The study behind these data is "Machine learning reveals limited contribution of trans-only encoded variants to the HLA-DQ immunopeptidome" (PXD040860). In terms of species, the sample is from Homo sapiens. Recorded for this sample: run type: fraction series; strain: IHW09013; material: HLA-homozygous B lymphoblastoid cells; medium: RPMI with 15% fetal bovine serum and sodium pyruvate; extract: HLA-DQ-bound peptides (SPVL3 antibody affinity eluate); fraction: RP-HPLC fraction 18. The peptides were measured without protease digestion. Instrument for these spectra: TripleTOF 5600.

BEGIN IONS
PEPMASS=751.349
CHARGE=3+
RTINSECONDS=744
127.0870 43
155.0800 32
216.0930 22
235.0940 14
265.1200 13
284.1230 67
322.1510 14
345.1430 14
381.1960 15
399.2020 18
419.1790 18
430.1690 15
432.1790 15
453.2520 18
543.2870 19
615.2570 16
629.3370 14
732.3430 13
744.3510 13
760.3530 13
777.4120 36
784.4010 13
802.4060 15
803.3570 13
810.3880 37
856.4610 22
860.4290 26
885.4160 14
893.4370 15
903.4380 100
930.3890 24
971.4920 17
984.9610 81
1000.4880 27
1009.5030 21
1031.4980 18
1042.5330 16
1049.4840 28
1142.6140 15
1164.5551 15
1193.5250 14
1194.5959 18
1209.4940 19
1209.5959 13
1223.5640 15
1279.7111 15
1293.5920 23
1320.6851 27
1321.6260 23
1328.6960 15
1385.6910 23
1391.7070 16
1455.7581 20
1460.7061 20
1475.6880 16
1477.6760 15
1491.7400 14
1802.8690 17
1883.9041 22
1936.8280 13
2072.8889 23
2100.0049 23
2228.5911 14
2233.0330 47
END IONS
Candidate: GPEYWDQETRNVKAQSQTD (very likely, 90%)
Modifications: none; Elemental formula: C95H142N28O36; Calculated monoisotopic mass: 2251.0142 Da; Cleavages seen: 9 of 18; Protein match: HLA class I histocompatibility antigen, A alpha chain (HLA-A, P04439); Position in protein: 80-98; Order not shown by the fragments: D6-V12, A14-Q15, S16-Q17, T18-D19
Interpreted peaks: 903.4380 -> y15++ | 984.9610 -> y16++ | 284.1230 -> b3 | 127.0870 -> a2 | 810.3880 -> y14++ | 155.0800 -> b2 | 1049.4840 -> y17++ | 1000.4880 -> b17-H2O++ | 1009.5030 -> b17++ | 1802.8690 -> b15 | 1475.6880 -> b12 | 615.2570 -> b5-H2O | 432.1790 -> y4-H2O | 893.4370 -> b15-NH3++ | 802.4060 -> b13++ | 430.1690 -> int(WDQ) | 235.0940 -> y2 | 345.1430 -> y3-H2O | 760.3530 -> y7-NH3 | 744.3510 -> y13-NH3++ | 732.3430 -> y18+++